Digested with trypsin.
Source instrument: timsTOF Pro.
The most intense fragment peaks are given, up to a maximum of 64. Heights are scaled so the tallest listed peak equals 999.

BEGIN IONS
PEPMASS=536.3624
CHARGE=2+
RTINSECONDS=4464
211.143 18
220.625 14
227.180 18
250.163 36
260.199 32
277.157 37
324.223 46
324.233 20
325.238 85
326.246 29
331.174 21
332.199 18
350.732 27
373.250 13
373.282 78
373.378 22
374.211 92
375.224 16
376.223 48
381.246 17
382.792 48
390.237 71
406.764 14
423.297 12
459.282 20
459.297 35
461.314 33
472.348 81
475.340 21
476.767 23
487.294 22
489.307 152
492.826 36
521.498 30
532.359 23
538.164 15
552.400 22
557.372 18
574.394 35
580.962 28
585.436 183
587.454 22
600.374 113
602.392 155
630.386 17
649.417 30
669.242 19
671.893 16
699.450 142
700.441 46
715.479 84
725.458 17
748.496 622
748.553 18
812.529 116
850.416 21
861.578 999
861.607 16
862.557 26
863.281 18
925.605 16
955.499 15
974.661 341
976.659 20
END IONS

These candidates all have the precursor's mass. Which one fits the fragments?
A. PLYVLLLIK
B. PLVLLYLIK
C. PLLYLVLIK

C. The matched b and y ions number 9 for A, 10 for B and 14 for C.

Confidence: 0.99
Fragment matches: {"211.143": "b2", "260.199": "y2", "277.157": "int. LY", "324.223": "b3", "373.282": "y3", "376.223": "int. YLV", "390.237": "int. LLY", "459.297": "a4", "472.348": "y4", "487.294": "b4", "489.307": "int. LYLV", "585.436": "y5", "600.374": "b5", "699.450": "b6", "748.496": "y6", "812.529": "b7", "861.578": "y7", "925.605": "b8", "974.661": "y8"}